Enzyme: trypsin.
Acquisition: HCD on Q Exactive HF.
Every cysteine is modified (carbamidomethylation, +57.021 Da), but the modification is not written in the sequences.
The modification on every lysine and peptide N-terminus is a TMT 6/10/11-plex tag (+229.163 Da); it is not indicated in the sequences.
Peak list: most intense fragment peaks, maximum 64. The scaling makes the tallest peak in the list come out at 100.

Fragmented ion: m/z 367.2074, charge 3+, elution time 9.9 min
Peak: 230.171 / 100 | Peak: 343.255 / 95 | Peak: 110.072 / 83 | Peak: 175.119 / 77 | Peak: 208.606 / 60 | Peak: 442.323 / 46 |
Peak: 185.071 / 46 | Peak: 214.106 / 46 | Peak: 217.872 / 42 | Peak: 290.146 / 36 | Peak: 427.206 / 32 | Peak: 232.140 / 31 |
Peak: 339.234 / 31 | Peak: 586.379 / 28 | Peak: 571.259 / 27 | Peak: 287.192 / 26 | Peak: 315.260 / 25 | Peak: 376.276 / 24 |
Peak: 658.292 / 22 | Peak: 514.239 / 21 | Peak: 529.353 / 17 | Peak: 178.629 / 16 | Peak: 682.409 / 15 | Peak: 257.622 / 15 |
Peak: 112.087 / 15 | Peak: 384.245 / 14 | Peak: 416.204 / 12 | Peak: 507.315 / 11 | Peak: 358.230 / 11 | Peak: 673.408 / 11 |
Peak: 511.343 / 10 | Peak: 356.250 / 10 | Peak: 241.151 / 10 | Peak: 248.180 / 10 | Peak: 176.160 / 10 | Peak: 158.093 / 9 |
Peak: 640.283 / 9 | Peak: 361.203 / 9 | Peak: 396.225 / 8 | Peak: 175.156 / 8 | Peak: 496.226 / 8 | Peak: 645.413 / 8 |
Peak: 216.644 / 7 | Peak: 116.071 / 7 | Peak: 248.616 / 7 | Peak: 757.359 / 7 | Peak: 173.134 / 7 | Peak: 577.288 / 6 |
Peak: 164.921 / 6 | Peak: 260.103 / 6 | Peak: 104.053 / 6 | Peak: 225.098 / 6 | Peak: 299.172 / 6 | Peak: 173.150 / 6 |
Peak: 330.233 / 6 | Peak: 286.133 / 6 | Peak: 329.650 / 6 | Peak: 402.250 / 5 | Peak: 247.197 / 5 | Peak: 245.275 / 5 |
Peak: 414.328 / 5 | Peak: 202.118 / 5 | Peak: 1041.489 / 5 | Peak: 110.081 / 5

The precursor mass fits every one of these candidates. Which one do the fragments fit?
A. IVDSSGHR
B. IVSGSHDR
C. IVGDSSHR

Option B.

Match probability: 99%
Ion assignments:
imm. H: 110.072
imm. R-NH3: 112.087
y1-NH3: 158.093
y1: 175.119
y3++: 214.106
internal-SH: 225.098
whole tag: 230.171
y4-H2O++: 248.616
y4++: 257.622
y5++: 286.133
y2: 290.146
a1: 315.260
y6++: 329.650
b1: 343.255
prec-H2O+++: 361.203
a2: 414.328
y3: 427.206
b2: 442.323
y4-H2O: 496.226
b3-H2O: 511.343
y4: 514.239
b3: 529.353
y5: 571.259
b4: 586.379
y6-H2O: 640.283
a5: 645.413
y6: 658.292
b5: 673.408
y7: 757.359